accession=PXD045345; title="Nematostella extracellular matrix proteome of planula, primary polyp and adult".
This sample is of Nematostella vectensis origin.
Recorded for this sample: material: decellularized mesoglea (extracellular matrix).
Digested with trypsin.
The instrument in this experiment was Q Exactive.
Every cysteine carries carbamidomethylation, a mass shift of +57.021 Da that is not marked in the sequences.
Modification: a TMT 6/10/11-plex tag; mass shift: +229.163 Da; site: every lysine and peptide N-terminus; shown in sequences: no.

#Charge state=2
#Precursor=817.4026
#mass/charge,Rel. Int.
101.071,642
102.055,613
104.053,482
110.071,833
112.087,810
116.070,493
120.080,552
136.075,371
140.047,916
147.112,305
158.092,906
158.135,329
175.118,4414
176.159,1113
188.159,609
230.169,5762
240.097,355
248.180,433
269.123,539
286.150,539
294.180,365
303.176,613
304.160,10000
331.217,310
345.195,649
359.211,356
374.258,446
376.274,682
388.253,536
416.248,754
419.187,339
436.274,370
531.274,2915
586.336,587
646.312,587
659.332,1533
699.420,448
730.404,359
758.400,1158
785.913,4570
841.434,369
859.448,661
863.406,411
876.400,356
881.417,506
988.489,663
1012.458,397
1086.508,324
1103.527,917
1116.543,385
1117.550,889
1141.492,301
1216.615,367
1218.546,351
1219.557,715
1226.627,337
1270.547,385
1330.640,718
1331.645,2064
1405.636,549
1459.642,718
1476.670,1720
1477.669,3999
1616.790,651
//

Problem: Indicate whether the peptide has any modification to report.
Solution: No modifications to list.

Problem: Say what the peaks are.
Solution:
ion	m/z
y_1 +R	175.118
y_2 +E	304.160
y_3 +D	419.187
y_5 +QV	646.312
y_7 +TE	876.400
y_9 +QV	1103.527
y_10 +D	1218.546
b_1 +W	416.248
b_2 +D	531.274
b_3 +Q	659.332
b_4 +V	758.400
b_5 +T	859.448
b_6 +E	988.489
b_7 +Q	1116.543
b_9 +VD	1330.640
y_1-NH3	158.092
y_2-H2O	286.150
y_9-NH3	1086.508
b_5-H2O	841.434
a_1	388.253
a_4	730.404
immonium Q	101.071
immonium E	102.055
immonium R-NH3	112.087
cleaved tag	230.169

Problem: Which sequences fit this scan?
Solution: WDQVTEQVDER - 99%

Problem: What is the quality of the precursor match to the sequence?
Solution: The computed m/z is 817.4046; the error is therefore -2.5 ppm.